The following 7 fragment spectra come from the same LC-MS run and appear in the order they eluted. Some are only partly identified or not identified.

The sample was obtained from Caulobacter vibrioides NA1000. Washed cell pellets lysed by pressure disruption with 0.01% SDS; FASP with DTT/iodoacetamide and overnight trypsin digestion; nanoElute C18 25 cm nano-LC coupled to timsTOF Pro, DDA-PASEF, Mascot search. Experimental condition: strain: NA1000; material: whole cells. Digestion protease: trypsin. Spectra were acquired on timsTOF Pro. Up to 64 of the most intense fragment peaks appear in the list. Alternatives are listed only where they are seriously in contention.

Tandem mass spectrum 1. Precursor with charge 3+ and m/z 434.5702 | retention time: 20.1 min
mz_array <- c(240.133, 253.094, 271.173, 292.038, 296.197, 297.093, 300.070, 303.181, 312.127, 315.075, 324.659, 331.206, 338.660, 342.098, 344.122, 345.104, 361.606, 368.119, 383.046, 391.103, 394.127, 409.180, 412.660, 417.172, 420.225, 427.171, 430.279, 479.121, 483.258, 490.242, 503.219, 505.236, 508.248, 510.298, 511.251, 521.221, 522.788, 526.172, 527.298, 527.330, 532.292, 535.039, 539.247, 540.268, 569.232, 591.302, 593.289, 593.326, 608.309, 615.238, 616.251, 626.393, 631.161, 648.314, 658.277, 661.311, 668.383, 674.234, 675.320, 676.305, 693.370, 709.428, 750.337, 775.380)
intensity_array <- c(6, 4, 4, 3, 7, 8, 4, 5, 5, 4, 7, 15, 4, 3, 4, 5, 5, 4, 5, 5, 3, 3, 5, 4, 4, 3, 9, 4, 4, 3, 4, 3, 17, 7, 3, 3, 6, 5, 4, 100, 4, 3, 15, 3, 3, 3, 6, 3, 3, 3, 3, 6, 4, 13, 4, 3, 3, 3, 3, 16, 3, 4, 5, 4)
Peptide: [Glu->pyro-Glu]-EKPSDHVPVVGR (unlikely)
Precursor neutral mass: 1300.689 Da
Explained peaks: y5 527.33; b6 676.31; b5 539.25; y3 331.21; a6 648.31; y4 430.28; internal VPV 296.20; y5-NH3 510.30; b2 240.13; y10-H2O^2+ 522.79; y6 626.39; y9^2+ 483.26; internal DH 253.09; b7 775.38; b6^2+ 338.66; a5 511.25

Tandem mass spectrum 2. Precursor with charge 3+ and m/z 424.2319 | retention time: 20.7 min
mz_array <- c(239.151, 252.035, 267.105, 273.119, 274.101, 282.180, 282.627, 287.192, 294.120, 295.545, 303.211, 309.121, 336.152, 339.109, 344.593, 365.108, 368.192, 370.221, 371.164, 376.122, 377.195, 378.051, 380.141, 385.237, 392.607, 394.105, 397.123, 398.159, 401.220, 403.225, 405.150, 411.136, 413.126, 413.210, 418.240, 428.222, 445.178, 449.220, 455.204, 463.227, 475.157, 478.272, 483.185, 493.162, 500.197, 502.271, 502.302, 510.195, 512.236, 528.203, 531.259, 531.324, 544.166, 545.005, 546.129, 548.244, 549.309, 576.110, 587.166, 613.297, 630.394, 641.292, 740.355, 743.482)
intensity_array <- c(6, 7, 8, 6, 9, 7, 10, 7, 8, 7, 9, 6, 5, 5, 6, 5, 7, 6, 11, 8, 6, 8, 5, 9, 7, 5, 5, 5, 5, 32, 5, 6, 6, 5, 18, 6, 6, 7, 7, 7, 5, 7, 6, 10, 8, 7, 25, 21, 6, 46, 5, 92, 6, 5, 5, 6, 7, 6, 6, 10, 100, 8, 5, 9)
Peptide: GT[Dehydrated]GNSEIVLDRK (unlikely) or GTGNS[Dehydrated]EIVLDRK (unlikely) or GTGNSE[Dehydrated]IVLDRK (unlikely)
These differ only in where the modification sits.
Precursor neutral mass: 1269.674 Da
Explained peaks for the leading candidate: y5 630.39; y4 531.32; b6 528.20; b6-H2O 510.20; y3 418.24; a7 613.30; y2 303.21; y6 743.48; b7 641.29; b4-H2O 294.12; y3-NH3 401.22; b8 740.36

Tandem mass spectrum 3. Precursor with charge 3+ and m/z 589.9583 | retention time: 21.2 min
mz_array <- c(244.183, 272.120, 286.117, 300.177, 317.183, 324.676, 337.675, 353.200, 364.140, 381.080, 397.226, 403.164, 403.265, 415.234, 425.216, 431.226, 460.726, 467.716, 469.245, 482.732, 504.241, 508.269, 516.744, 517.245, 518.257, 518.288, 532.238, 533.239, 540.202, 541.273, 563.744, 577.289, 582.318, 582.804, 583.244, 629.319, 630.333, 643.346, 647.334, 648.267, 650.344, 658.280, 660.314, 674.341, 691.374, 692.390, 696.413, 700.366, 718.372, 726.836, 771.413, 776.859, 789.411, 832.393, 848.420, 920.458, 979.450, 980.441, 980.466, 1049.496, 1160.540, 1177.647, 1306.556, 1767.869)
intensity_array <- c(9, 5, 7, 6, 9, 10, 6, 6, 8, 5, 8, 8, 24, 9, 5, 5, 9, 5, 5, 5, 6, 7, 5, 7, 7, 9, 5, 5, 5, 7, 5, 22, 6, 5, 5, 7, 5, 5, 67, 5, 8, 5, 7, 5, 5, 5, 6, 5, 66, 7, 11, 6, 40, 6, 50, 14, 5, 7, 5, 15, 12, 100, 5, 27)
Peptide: KSTPYAAQ[Deamidated]MAAEDAGKK (confident)
Error: +1.2 ppm
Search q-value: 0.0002
Organism: Caulobacter vibrioides
Precursor neutral mass: 1766.853 Da
Explained peaks: y6 647.33; y7 718.37; b8 848.42; y8 789.41; y4 403.27; b5 577.29; y10 1049.50; y9 920.46; y8-H2O 771.41; b6^2+ 324.68; b3 317.18; y5 518.29; y9^2+ 460.73; internal AAQ[Deamidated]M 403.16; y6-H2O 629.32; b10-NH3^2+ 517.25; y15^2+ 776.86; b9 979.45; internal PYAAQ[Deamidated] 532.24; y7-H2O 700.37; b6-H2O 630.33; b10-H2O^2+ 516.74

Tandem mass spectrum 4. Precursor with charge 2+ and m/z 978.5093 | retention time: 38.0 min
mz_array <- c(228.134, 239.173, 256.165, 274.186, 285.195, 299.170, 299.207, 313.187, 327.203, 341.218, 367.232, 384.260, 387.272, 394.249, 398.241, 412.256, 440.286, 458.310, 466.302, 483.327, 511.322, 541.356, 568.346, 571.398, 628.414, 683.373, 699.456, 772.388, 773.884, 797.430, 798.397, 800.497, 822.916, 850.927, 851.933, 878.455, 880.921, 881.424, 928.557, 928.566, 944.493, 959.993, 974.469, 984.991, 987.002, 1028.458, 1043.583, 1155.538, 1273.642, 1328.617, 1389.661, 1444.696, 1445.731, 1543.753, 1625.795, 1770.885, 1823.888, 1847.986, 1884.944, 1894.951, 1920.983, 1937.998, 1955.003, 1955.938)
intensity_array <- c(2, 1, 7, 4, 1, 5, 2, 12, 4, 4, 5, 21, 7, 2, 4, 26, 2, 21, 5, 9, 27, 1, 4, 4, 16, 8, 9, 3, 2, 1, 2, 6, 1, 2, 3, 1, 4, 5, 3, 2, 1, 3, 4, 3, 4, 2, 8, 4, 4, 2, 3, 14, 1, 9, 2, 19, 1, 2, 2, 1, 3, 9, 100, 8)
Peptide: ALAGVVGDNDDQTAGIAIVR at M+1 (probable)
Organism: Caulobacter vibrioides
Precursor neutral mass: 1955.004 Da (M+1 peak)
Explained peaks: b6 511.32; b5 412.26; y4 458.31; a5 384.26; y18 1770.89; y6 628.41; y14 1444.70; b4 313.19; a6 483.33; y15 1543.75; y7 699.46; y10 1043.58; b8 683.37; y3 387.27; b3 256.17; y8 800.50; y5 571.40; internal LAGV 341.22; y2 274.19; internal AGVV 327.20; b12 1155.54; b7 568.35; y9 928.56; y15^2+ 772.39; y16-NH3 1625.80; internal AGV 228.13; b5-H2O 394.25

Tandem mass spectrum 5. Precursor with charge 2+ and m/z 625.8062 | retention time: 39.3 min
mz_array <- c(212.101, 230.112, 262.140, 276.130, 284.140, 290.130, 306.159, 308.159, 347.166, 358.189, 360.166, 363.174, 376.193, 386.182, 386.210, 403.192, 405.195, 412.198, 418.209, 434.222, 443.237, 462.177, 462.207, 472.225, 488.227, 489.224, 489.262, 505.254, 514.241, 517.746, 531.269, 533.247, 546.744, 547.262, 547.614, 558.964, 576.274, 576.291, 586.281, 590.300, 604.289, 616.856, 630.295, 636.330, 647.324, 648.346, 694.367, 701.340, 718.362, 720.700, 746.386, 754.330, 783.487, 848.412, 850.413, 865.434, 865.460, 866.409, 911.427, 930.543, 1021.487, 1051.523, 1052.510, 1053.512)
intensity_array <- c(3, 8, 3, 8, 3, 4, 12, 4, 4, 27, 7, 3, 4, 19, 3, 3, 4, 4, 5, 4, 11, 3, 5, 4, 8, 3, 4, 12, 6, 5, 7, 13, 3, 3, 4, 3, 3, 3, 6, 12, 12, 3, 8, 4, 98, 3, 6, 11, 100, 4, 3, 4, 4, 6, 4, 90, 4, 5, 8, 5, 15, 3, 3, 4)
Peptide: GAAWFAGFGRPN (confident)
Error: -1.1 ppm
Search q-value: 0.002
Organism: Caulobacter vibrioides
Precursor neutral mass: 1249.598 Da
Termini: one end was not made by the enzyme
Explained peaks: y7 718.36; y6 647.32; y8 865.43; a4 358.19; b4 386.18; b10 1021.49; b5 533.25; a5 505.25; y5 590.30; b6 604.29; y4 443.24; y7-NH3 701.34; y6-NH3 630.30; y2 230.11; b6-H2O 586.28; y8-NH3 848.41; y9-NH3^2+ 517.75; a6 576.29; y3 386.21; y9 1051.52; y2-H2O 212.10

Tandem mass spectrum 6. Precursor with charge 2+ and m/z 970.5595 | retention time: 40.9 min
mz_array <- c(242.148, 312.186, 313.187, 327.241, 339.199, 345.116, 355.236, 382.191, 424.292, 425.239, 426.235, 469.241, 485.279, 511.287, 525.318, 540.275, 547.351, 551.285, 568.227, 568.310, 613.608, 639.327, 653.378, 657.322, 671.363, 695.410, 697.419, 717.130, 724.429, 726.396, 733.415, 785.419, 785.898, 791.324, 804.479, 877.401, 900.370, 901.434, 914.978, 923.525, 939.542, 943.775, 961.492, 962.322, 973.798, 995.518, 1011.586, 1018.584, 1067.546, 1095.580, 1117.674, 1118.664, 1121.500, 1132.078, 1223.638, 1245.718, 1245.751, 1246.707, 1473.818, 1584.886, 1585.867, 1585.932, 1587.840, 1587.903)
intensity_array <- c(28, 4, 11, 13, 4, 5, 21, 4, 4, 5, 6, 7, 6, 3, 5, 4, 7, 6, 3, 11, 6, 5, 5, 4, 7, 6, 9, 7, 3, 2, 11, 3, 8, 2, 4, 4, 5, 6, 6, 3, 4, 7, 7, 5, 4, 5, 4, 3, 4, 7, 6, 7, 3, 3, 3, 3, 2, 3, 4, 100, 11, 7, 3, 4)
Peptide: no confident match
Precursor neutral mass: 1939.104 Da

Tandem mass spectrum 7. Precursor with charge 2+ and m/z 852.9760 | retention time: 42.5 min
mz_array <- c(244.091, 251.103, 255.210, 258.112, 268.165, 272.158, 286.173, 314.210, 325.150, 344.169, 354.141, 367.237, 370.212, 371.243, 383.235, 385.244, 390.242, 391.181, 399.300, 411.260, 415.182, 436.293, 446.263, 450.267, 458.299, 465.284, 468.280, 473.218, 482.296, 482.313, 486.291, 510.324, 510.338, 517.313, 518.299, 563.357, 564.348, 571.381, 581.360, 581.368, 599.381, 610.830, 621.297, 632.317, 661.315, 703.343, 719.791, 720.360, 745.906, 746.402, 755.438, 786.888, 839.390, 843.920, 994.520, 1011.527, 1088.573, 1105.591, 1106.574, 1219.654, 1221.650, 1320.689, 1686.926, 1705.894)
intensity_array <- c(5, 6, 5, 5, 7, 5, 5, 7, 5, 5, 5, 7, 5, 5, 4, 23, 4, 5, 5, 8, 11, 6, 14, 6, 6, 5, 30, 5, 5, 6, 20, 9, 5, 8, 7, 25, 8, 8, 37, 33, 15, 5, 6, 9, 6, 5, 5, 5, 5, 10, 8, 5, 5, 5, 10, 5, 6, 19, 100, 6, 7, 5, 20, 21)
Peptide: TLVATLPTYLN[Deamidated]ALEGK (probable)
Error: +1.7 ppm
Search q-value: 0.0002
Organism: Caulobacter vibrioides
Precursor neutral mass: 1703.937 Da
Explained peaks: y10 1106.57; b6-H2O 581.37; b5-H2O 468.28; b4 385.24; b5 486.29; b6 599.38; y4 446.26; y6 632.32; a6 571.38; internal ATL-H2O 268.17; b4-H2O 367.24; b3 314.21; y11 1219.65; y10-H2O 1088.57; a5 458.30; internal PTYLN[Deamidated]A 661.32; internal ATL 286.17; internal VAT 272.16; y14^2+ 745.91; y12 1320.69